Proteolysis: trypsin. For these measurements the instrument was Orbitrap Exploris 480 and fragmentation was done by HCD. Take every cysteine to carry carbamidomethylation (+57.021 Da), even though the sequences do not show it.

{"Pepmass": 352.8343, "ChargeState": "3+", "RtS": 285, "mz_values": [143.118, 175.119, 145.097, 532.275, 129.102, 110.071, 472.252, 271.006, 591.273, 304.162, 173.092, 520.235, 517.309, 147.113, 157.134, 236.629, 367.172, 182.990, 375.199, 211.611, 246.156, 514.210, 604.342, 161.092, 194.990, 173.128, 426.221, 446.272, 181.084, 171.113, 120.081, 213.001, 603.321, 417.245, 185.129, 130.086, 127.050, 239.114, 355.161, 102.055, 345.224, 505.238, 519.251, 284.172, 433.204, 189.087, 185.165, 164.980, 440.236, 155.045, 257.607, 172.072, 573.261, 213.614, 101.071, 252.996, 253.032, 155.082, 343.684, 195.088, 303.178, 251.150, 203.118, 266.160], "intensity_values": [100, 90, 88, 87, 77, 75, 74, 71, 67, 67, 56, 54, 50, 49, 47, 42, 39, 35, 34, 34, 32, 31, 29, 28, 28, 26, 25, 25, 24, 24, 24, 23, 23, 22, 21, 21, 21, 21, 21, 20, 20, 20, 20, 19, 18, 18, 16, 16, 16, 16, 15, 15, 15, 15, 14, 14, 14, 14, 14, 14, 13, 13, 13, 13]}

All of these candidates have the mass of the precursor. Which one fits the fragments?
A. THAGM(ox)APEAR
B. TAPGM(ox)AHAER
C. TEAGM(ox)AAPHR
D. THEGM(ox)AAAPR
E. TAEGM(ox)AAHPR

Selected: A, THAGM(ox)APEAR.

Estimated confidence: secure
Assigned peaks: 102.06 [imm E] | 110.07 [imm H] | 175.12 [y1] | 236.63 [y4++] | 239.11 [b2] | 246.16 [y2] | 257.61 [b5++] | 367.17 [b4] | 375.20 [y3] | 472.25 [y4] | 514.21 [b5]